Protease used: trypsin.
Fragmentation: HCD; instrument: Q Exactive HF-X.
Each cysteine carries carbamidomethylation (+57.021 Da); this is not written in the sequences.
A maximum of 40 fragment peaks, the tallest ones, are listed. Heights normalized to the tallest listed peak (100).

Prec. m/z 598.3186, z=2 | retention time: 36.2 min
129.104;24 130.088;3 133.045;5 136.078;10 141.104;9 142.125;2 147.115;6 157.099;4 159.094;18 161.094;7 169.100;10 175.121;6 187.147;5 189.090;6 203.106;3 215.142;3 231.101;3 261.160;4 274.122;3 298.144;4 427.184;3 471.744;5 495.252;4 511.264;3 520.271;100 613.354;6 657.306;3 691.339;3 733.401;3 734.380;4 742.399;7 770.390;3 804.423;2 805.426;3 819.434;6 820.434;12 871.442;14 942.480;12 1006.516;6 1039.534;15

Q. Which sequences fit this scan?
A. GVPAEEFYKR
How sure: confident, 99%

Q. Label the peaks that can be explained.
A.
mz,ion
175.121,y1
613.354,y4
742.399,y5
871.442,y6
942.480,y7
471.744,y7^2
1039.534,y8
520.271,y8^2
157.099,b2
511.264,y8-H2O^2
129.104,a2
141.104,internal-PA-CO
169.100,internal-PA
298.144,internal-PAE
136.078,imm Y